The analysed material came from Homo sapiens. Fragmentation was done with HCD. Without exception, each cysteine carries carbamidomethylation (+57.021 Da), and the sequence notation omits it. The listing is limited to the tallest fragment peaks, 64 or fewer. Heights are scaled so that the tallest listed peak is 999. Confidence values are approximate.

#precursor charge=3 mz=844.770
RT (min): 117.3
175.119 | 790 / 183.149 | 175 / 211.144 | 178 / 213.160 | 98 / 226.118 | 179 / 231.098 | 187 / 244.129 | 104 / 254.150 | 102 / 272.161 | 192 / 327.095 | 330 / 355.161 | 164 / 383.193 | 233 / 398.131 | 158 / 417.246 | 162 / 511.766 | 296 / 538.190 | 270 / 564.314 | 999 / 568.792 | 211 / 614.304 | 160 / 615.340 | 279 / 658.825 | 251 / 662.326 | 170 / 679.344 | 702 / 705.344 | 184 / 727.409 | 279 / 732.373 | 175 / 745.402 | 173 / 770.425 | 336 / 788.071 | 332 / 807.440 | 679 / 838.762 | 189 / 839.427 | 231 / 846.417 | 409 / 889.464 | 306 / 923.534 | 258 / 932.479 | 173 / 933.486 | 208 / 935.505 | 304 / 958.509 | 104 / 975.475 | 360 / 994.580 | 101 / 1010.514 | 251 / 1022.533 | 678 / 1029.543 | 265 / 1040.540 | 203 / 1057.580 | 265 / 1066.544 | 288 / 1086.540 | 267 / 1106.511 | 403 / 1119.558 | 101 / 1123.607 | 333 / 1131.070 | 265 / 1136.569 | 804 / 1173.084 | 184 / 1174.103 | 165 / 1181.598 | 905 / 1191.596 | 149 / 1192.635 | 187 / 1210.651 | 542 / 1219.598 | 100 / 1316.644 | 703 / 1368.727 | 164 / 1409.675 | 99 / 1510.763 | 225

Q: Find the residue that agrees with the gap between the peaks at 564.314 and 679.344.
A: Gap 115.030: aspartate (D), residue mass 115.027.

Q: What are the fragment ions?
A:
* 175.119 = y1 +R
* 417.246 = y3 +LE
* 564.314 = y4 +F
* 679.344 = y5 +D
* 807.440 = y6 +K
* 935.505 = y7 +Q
* 1022.533 = y8 +S
* 511.766 = y8²⁺
* 1136.569 = y9 +N
* 568.792 = y9²⁺
* 1409.675 = y11 +SW
* 705.344 = y11²⁺
* 1066.544 = y18²⁺
* 1131.070 = y19²⁺ +E
* 1181.598 = y20²⁺ +T
* 788.071 = y20³⁺
* 272.161 = b3 +AVT
* 727.409 = b7
* 923.534 = b9 +PV
* 994.580 = b10 +A
* 1123.607 = b11 +E
* 1210.651 = b12 +S
* 1510.763 = b14 +WN
* 662.326 = y5-NH3
* 1119.558 = y9-NH3
* 846.417 = y14-NH3²⁺
* 1173.084 = y20-NH3²⁺
* 254.150 = b3-H2O
* 383.193 = b4-H2O
* 1192.635 = b12-H2O
* 838.762 = parent-H2O³⁺
* 231.098 = internal TE

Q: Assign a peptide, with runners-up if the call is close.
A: AVTELGRPVAESWNSQKDFLER (99%)
Probable co-eluting peptide: GVSEPLMENGSGAWVR/2 at m/z 844.91, with b3 244.129, y10 1106.511, y11 1219.598, y12 1316.644